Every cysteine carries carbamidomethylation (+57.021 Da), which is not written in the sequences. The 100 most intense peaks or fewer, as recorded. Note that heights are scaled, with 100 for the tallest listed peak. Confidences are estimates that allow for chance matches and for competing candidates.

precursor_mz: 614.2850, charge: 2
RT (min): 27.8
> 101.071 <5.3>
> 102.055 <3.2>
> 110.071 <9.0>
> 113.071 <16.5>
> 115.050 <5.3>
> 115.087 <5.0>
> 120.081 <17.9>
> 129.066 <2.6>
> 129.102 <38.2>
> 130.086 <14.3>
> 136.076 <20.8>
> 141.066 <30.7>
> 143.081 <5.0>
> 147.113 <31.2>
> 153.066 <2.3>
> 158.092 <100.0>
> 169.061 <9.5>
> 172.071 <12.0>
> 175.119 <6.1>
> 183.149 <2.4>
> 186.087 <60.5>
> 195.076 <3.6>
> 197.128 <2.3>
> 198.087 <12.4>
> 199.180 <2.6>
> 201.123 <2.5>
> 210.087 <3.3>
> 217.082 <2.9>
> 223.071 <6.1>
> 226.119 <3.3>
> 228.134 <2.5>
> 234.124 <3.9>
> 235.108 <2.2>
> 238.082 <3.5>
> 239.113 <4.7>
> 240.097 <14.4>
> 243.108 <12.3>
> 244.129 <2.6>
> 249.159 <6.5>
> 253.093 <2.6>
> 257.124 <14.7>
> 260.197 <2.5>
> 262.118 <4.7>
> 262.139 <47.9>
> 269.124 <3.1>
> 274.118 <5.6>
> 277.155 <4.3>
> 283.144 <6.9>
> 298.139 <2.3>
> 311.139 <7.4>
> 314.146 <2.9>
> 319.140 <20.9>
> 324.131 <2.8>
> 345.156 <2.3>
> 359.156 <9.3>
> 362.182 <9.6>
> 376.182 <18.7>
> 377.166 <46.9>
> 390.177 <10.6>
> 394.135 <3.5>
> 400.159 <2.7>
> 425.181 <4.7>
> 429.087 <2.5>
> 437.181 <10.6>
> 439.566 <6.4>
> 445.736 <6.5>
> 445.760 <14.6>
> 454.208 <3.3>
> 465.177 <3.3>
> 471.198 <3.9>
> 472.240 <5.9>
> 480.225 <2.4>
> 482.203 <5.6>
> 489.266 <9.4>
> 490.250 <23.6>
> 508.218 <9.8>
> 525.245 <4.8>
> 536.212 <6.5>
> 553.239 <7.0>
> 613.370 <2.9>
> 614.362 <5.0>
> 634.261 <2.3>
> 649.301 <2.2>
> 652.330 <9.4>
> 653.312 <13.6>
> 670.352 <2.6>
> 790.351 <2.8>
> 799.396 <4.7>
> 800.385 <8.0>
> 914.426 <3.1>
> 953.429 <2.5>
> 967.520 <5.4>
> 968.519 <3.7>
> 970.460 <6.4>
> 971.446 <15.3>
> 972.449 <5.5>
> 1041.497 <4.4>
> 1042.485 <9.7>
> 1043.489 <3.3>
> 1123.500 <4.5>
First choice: NAAGNFYIN(deam)DK
Reliability: 65%
Runners-up: NAAGN(deam)FYINDK [35%]
The doubt is over which residue is modified.
Source protein: Delta-1-pyrroline-5-carboxylate dehydrogenase, mitochondrial (ALDH4A1, P30038)
Residues: 499-509
Species: Homo sapiens
What each peak is (top candidate): y_1 +K = 147.113, y_2 +D = 262.139, y_3 +N(deam) = 377.166, y_4 +I = 490.250, y_5 +Y = 653.312, y_6 +F = 800.385, y_7 +N = 914.426, y_8 +G = 971.446, y_9 +A = 1042.485, b_2 +NA = 186.087, b_3 +A = 257.124, b_4 +G = 314.146, y_1-H2O = 129.102, y_1-NH3 = 130.086, y_2-H2O = 244.129, y_3-H2O = 359.156, y_4-H2O = 472.240, y_8-H2O = 953.429, b_2-NH3 = 169.061, b_3-H2O = 239.113, b_3-NH3 = 240.097, a_2 = 158.092, int AG-CO = 101.071, int AA-CO = 115.087, int AG = 129.066, int AA = 143.081, int GN = 172.071, int NF-CO = 234.124, int AGN = 243.108, int YI-CO = 249.159, int NF = 262.118, int YI = 277.155, int FY-CO = 283.144, int FY = 311.139, int GNF = 319.140, int AGNF = 390.177, int NFY = 425.181, int GNFY = 482.203, imm. F = 120.081, imm. Y = 136.076, y_8 isotope = 972.449, y_9 isotope = 1043.489

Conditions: The biological source of the sample is Homo sapiens. The sample: clinical group: histologically normal; time: fetal; material: liver; extract: SDS-PAGE gel protein fractionation; method: gel fractionation, LTQ Orbitrap Velos; fraction: 09. Protein digestion was performed with trypsin. Spectra were acquired by HCD fragmentation.